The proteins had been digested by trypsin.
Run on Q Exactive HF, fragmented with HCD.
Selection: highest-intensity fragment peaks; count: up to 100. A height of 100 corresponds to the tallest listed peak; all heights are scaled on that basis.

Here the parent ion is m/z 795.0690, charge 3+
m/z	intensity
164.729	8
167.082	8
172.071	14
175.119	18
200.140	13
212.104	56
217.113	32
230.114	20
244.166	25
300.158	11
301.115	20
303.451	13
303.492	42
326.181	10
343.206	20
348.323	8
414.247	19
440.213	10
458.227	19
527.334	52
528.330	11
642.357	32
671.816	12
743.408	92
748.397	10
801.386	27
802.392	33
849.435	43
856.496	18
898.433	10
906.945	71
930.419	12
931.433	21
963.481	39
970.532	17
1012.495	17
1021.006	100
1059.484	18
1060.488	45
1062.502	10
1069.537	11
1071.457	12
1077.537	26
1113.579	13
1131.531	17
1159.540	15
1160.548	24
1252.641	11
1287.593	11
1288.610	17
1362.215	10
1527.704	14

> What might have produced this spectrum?
ASALDLDSDRSPGGANITDLAPAR
Estimated confidence: 99%

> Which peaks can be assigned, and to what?
b21++ at 1021.01; y7 at 743.41; y18++ at 906.95; b3-H2O at 212.10; y5 at 527.33; y17++ at 849.44; y19++ at 963.48; y6 at 642.36; y21++ at 1077.54; b3 at 230.11; y3 at 343.21; y4 at 414.25; b5 at 458.23; y8 at 856.50; y1 at 175.12; b21-NH3++ at 1012.50; y9 at 970.53; b11 at 1131.53; b16 at 1527.70; b14++ at 671.82; internal ALD at 300.16; b22++ at 1069.54; y13 at 1252.64; y18-NH3++ at 898.43; b5-H2O at 440.21; y15++ at 748.40; y3-NH3 at 326.18

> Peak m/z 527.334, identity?
The ion observed at m/z 527.334 is y5. It represents the last 5 residues (LAPAR), charge 1+.

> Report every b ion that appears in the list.
b3, b5, b11, b14, b16, b21 and b22.

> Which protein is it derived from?
26S proteasome non-ATPase regulatory subunit 9 (CG9588, Q9VFS8), residues 103 to 126.

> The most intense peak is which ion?
The ion observed at m/z 1021.006 is b21++. It represents the first 21 residues (ASALDLDSDRSPGGANITDLA), charge 2+.